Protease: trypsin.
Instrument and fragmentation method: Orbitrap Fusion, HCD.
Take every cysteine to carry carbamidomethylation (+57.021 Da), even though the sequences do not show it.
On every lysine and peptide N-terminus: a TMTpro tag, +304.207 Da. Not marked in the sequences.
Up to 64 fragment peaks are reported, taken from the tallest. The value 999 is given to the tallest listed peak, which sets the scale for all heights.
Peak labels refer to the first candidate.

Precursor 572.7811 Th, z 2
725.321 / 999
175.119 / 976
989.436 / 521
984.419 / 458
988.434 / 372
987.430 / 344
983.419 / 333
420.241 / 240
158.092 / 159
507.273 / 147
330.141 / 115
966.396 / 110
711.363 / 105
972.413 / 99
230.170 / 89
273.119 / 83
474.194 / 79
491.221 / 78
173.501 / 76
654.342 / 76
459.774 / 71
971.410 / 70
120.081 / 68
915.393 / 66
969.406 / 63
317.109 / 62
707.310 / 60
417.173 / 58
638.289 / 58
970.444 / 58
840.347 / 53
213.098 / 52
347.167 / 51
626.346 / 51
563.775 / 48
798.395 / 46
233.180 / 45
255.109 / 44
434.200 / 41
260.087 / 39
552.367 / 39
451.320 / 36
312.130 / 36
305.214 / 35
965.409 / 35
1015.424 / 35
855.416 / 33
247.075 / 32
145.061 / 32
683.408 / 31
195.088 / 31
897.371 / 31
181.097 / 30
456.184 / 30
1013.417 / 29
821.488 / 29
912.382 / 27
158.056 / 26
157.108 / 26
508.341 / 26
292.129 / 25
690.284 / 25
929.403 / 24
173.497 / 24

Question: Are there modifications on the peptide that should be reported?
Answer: No reportable modification.

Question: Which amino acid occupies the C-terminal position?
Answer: R = arginine.

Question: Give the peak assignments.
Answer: 175.119 is y1, 347.167 is y3, 434.200 is y4, 491.221 is y5, 638.289 is y6, 725.321 is y7, 420.241 is b1, 507.273 is b2, 654.342 is b3, 711.363 is b4, 798.395 is b5, 855.416 is b6, 970.444 is b7, 157.108 is y1-H2O, 158.092 is y1-NH3, 273.119 is y2-NH3, 330.141 is y3-NH3, 417.173 is y4-NH3, 474.194 is y5-NH3, 707.310 is y7-H2O, 626.346 is a3, 563.775 is precursor-H2O^2, 145.061 is int GS, 260.087 is int SGD, 292.129 is int SFG, 317.109 is int GSGD, 120.081 is Imm-F, 305.214 is tag ion

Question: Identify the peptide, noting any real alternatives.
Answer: DSFGSGDR (near certain, 99%)

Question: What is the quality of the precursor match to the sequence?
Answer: The calculated m/z is 572.7813, so the error is -0.4 ppm.

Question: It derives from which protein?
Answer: Phospholipid phosphatase-related protein type 4 (Plppr4, Q7TMB7), residues 681 to 688.